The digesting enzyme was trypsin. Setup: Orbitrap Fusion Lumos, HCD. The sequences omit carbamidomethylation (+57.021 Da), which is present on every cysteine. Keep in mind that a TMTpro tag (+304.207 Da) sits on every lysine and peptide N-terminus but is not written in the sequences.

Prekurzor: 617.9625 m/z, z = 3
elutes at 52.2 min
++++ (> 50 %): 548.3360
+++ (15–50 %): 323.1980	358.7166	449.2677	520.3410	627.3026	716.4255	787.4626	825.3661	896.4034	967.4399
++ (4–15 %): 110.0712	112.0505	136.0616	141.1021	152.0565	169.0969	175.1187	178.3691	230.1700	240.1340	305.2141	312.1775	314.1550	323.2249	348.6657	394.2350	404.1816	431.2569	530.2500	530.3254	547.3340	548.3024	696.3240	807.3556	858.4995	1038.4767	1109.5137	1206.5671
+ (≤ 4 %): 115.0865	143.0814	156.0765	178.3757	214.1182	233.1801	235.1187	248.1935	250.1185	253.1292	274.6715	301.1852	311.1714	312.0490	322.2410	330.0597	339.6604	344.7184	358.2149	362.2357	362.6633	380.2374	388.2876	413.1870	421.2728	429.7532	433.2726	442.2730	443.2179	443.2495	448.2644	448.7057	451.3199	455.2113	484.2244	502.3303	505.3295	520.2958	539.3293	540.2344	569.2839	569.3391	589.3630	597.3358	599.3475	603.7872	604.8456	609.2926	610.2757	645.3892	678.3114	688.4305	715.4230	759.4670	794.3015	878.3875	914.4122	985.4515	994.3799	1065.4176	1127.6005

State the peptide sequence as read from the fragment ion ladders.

The precursor at m/z 617.9625 with charge 3+ has a neutral mass of 1850.866 Da.

The y-ion series, read from the C-terminus, with a start of 19.018 (water plus a proton):
y1 175.1187: +156.1009 = R
y2 312.1775: +137.0588 = H
y3 443.2179: +131.0404 = M
y4 530.2500: +87.0321 = S
y5 627.3026: +97.0526 = P
y6 794.3015: +166.9989 = S(+79.97)
y8 994.3799: +200.0784 = tentatively A + E, order unknown
y9 1065.4176: +71.0377 = A
Intact peptide (MH+) less the final y ion: 786.46 = unidentified residues

The b ladder begins at 1.007 (a proton) and is read from the N-terminus:
b1 362.2357: +361.2284 = G with the terminal +304.21
b2 449.2677: +87.0320 = S
b3 548.3360: +99.0683 = V
b4 645.3892: +97.0532 = P
b5 716.4255: +71.0363 = A
b6 787.4626: +71.0371 = A
b7 858.4995: +71.0369 = A

What the steps support is GSVPAAA[200.0784 Da]S(ph)PSMHR; they leave the rest open.

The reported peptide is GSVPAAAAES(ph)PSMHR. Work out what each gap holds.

- AE: calculated 200.080, observed 200.0784
Peptide mass: 1850.867 Da (calculated).

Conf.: near certain
Fragment matches: b3 = 548.3360, b5 = 716.4255, y5 = 627.3026, b2 = 449.2677, y7-H3PO4 = 825.3661, y8-H3PO4 = 896.4034, a3 = 520.3410, y9-H3PO4 = 967.4399, b6 = 787.4626, internal PA = 169.0969, internal PAA = 240.1340, y10-H3PO4 = 1038.4767, y1 = 175.1187, y6-H3PO4^2 = 348.6657, y6-H3PO4 = 696.3240, b3-H2O = 530.3254, y11-H3PO4 = 1109.5137, y2 = 312.1775, y4 = 530.2500, y5^2 = 314.1550, internal PA-CO = 141.1021, b2-H2O = 431.2569, y12-H3PO4 = 1206.5671, tag ion = 305.2141, b7 = 858.4995, imm(H) = 110.0712, internal AA = 143.0814, y3 = 443.2179, y7-H3PO4^2 = 413.1870, y8 = 994.3799, internal PAAA = 311.1714, internal AA-CO = 115.0865, a6 = 759.4670, b1 = 362.2357, a5 = 688.4305, a2 = 421.2728, y9-H3PO4^2 = 484.2244, y8-H3PO4^2 = 448.7057, y5-H2O = 609.2926, y9 = 1065.4176, y6 = 794.3015, y12-H3PO4^2 = 603.7872, internal AAA = 214.1182, b4 = 645.3892, y5-NH3 = 610.2757, b10-H3PO4 = 1127.6005